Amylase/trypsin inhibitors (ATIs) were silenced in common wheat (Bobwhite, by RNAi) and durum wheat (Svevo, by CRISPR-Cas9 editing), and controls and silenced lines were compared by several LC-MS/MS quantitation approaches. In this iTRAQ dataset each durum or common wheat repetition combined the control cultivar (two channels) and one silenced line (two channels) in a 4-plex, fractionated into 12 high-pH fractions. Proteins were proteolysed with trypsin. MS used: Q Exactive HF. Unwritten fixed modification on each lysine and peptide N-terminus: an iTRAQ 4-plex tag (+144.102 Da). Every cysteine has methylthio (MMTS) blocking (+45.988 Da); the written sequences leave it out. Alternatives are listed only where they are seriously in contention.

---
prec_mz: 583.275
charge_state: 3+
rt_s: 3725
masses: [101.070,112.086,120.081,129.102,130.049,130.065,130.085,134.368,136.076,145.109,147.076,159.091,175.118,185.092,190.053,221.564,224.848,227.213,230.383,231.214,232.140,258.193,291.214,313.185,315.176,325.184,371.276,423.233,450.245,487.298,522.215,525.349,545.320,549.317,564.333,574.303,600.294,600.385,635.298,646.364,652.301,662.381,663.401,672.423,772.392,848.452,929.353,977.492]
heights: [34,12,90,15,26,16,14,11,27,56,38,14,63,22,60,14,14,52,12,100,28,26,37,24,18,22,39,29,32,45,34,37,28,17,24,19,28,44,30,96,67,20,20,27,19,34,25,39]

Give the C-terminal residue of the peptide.
R (arginine).

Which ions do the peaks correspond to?
ion	m/z
y1 +R	175.118
y3 +FT	423.233
y6 +GGD	652.301
y8 +CQ	929.353
b1 +I	258.193
b2 +I	371.276
b4 +PG	525.349
b5 +F	672.423
Imm-Q	101.070
Imm-R-NH3	112.086
Imm-F	120.081
intact tag	145.109

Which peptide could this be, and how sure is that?
IIPGFM[Oxidation]CQGGDFTR
Confidence in the match: 0.99

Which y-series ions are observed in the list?
y1, y3, y6 and y8.